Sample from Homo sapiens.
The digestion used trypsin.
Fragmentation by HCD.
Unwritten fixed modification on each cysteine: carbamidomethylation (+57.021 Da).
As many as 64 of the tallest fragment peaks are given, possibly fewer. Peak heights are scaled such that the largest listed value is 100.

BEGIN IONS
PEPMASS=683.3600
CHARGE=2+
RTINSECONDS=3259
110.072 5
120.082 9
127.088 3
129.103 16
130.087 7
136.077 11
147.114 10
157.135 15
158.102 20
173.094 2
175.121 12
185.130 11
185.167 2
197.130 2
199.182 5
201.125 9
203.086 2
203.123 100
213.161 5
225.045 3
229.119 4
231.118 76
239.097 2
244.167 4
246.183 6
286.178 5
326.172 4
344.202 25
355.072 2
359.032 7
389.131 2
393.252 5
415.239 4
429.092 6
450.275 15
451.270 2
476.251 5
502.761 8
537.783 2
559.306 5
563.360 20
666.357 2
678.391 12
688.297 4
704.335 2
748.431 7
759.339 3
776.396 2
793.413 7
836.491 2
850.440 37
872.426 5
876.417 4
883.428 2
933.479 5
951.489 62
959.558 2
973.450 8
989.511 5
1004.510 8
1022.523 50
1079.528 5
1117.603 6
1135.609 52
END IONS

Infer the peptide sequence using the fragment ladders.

For precursor m/z 683.3600 and charge 2+: neutral mass 1364.705 Da.

y series, read from the C-terminus, beginning at water plus a proton (19.018):
y1 147.114: +128.096 = K
y2 246.183: +99.069 = V
y3 393.252: +147.069 = F
y4 450.275: +57.023 = G
y5 563.360: +113.085 = L/I
y6 678.391: +115.031 = D
y7 793.413: +115.022 = D
y8 850.440: +57.027 = G
y9 951.489: +101.049 = T
y10 1022.523: +71.034 = A
y11 1135.609: +113.086 = L/I
Interval from the last y ion to the full peptide (MH+): 230.10 = a gap consistent with E + T, or M + V

b ladder as read from the N-terminus, with a proton (1.007) as the base:
b2 231.118: +230.111 = a gap consistent with M + V
b3 344.202: +113.084 = L/I
b4 415.239: +71.037 = A

Combined: <gap 230.111>LATGDDLGFVK. These steps give only the mass of each gap. L = Leu or Ile.

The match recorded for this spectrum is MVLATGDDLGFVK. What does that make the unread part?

Gap 230.111 -> MV (230.109)
Its calculated mass is 1364.701 Da, and the precursor gives 1364.705.

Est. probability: 0.99
Fragment assignments: 147.114 y(1) | 246.183 y(2) | 393.252 y(3) | 450.275 y(4) | 563.360 y(5) | 678.391 y(6) | 793.413 y(7) | 850.440 y(8) | 951.489 y(9) | 476.251 y(9)++ | 1022.523 y(10) | 1135.609 y(11) | 231.118 b(2) | 344.202 b(3) | 415.239 b(4) | 129.103 y(1)-H2O | 130.087 y(1)-NH3 | 776.396 y(7)-NH3 | 933.479 y(9)-H2O | 1004.510 y(10)-H2O | 502.761 y(10)-H2O++ | 1117.603 y(11)-H2O | 559.306 y(11)-H2O++ | 203.123 a(2) | 157.135 internal-LA-CO | 173.094 internal-AT | 185.130 internal-LA | 185.167 internal-VL-CO | 201.125 internal-DL-CO | 213.161 internal-VL | 229.119 internal-DL | 286.178 internal-LAT | 389.131 internal-TGDD | 120.082 immonium F